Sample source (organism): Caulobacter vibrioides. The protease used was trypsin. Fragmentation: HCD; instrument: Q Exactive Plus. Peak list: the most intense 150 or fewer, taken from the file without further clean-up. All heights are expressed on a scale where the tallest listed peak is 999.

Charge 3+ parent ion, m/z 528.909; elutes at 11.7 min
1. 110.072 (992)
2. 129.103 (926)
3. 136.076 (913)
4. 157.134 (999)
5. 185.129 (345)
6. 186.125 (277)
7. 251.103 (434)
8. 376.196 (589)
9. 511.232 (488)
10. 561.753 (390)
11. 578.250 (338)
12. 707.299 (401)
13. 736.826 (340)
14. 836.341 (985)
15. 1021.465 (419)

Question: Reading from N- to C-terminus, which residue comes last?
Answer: R, that is, arginine.

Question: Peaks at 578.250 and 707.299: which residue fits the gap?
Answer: That is a gap of 129.049, so it matches glutamate (E) (residue mass 129.043).

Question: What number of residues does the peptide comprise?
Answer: 15 amino acid residues.

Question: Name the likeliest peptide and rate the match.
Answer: IADYTGKEESDGSGR
Probability correct: 0.99

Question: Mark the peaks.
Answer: 136.076 [Y immonium] | 157.134 [a2] | 185.129 [b2] | 186.125 [int(GK)] | 376.196 [y4] | 511.232 [y10++] | 561.753 [y11++] | 578.250 [y6] | 707.299 [y7] | 836.341 [y8] | 1021.465 [y10]

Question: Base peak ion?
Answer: The peak at m/z 157.134 is a2: the first 2 residues (IA), charge 1+, minus CO.

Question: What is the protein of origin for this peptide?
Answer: Putative transcription activator protein HfaB (hfaB, P27343), residues 75 to 89.

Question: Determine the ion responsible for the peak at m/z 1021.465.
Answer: Peak m/z 1021.465 -> y10: the last 10 residues (GKEESDGSGR), charge 1+.

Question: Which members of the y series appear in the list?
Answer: y4, y6, y7, y8, y10 and y11.